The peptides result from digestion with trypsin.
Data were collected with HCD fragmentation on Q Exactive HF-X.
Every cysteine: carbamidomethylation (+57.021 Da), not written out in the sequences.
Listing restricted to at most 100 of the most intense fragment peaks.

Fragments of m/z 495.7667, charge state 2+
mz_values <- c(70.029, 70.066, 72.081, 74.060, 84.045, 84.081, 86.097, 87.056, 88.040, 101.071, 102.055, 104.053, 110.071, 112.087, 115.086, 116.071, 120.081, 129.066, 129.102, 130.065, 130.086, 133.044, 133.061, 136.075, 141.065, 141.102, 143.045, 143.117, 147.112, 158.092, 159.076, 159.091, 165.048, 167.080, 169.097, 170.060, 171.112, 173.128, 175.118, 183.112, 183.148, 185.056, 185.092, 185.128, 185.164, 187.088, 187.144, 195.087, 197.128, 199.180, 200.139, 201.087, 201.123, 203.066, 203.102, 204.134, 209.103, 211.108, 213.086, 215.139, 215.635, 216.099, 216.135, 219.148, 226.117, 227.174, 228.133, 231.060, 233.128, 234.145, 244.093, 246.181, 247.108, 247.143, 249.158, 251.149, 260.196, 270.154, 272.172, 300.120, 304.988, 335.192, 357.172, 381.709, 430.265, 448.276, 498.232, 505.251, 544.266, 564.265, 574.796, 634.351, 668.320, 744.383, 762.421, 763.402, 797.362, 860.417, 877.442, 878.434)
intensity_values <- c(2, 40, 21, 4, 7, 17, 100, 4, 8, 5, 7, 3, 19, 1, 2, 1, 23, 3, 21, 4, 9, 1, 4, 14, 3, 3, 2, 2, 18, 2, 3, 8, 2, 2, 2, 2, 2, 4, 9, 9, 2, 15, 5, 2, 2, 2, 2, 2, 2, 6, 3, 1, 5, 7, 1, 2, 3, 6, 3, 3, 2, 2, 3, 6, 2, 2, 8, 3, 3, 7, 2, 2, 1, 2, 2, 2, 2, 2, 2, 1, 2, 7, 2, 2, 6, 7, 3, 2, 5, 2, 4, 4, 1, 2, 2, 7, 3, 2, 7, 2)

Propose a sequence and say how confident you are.
LNEWLTSK
Probability correct: 99%

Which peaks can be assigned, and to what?
86.097 = L/I immonium | 129.102 = y1-H2O | 147.112 = y1 | 84.081 = K-NH3 immonium | 130.086 = y1-NH3 | 228.133 = b2 | 159.091 = W immonium | 335.192 = y3 | 102.055 = E immonium | 763.402 = y6 | 234.145 = y2 | 877.442 = y7 | 448.276 = y4 | 84.045 = E-H2O immonium | 430.265 = y4-H2O | 211.108 = b2-NH3 | 74.060 = T immonium | 634.351 = y5 | 87.056 = N immonium | 200.139 = a2 | 216.135 = y2-H2O | 860.417 = y7-NH3 | 357.172 = b3 | 215.635 = y4-H2O²⁺

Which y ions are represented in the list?
y1, y2, y3, y4, y5, y6 and y7.

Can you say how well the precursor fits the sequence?
The deviation from the calculated m/z of 495.7664 is +0.7 ppm.

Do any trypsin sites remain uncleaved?
The peptide contains none.